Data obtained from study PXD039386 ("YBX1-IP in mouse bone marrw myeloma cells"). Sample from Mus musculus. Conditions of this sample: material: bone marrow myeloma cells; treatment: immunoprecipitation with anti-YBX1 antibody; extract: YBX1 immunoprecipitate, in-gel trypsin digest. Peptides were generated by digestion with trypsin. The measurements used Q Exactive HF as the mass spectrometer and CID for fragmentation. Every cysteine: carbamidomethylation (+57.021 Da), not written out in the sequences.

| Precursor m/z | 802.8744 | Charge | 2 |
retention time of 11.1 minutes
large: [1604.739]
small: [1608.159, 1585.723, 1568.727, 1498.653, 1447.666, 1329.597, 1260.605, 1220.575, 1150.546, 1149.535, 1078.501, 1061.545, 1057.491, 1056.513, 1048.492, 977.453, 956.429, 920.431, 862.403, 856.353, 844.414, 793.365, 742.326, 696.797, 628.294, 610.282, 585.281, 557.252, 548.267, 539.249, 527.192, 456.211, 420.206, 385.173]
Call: PSAEATAGGDVTQESGK (near certain)
Modifications: none
Calculated mass: 1603.7326 Da
Share of listed intensity explained: 78%
Bonds covered: 9 of 16
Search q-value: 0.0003
Organism: Mus musculus
Fragment ions: b4+ 385.17, y4+ 420.21, b5+ 456.21, b6-H2O+ 539.25, y5+ 548.27, b6+ 557.25, b7-H2O+ 610.28, b7+ 628.29, b9+ 742.33, y9+ 920.43, b11+ 956.43, y10+ 977.45, y11+ 1048.49, b12+ 1057.49, y12+ 1149.54, y13+ 1220.58, prec+ 1604.74